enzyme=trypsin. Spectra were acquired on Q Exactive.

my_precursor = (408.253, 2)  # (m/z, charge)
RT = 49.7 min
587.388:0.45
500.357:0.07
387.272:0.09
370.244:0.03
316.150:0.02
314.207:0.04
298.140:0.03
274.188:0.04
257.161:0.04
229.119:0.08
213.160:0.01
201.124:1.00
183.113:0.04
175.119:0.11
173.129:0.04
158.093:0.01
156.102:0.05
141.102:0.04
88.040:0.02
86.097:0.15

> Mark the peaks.
- y1, 175.119
- y2, 274.188
- y3, 387.272
- y4, 500.357
- y5, 587.388
- b2, 229.119
- b3, 316.150
- y1-NH3, 158.093
- y2-NH3, 257.161
- y3-NH3, 370.244
- b3-H2O, 298.140
- a1, 88.040
- a2, 201.124
- internal LV, 213.160
- internal ISL, 314.207
- imm. L/I, 86.097

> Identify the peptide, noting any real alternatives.
DISLLVR (prob. 99%)